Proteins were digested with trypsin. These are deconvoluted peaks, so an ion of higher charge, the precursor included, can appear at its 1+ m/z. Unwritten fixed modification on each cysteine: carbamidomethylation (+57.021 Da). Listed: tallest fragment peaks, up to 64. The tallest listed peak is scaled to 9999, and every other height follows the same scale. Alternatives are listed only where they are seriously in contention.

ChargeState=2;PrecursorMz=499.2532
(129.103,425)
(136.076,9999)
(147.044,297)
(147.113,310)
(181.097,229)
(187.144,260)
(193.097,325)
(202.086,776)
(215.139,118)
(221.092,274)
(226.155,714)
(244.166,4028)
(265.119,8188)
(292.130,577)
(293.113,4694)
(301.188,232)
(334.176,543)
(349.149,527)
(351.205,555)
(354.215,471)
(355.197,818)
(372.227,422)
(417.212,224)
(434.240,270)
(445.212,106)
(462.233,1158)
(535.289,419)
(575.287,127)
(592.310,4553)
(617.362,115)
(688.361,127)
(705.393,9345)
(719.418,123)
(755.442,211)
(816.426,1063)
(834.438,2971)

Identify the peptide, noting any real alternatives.
YELGYQPK, high

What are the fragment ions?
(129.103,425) [y1-H2O]
(136.076,9999) [immonium Y]
(147.044,297) [none]
(147.113,310) [y1]
(181.097,229) [none]
(187.144,260) [none]
(193.097,325) [GY-CO internal]
(202.086,776) [none]
(215.139,118) [none]
(221.092,274) [GY internal]
(226.155,714) [y2-H2O]
(244.166,4028) [y2]
(265.119,8188) [a2]
(292.130,577) [YQ internal]
(293.113,4694) [b2]
(301.188,232) [none]
(334.176,543) [LGY internal]
(349.149,527) [GYQ internal]
(351.205,555) [none]
(354.215,471) [y3-H2O]
(355.197,818) [y3-NH3]
(372.227,422) [y3]
(417.212,224) [none]
(434.240,270) [none]
(445.212,106) [b4-H2O]
(462.233,1158) [LGYQ internal]
(535.289,419) [y4]
(575.287,127) [y5-NH3]
(592.310,4553) [y5]
(617.362,115) [none]
(688.361,127) [y6-NH3]
(705.393,9345) [y6]
(719.418,123) [none]
(755.442,211) [none]
(816.426,1063) [y7-H2O]
(834.438,2971) [y7]

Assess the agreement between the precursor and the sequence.
Error in ppm: +0.2 (calculated m/z 499.2531).

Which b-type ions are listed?
b2.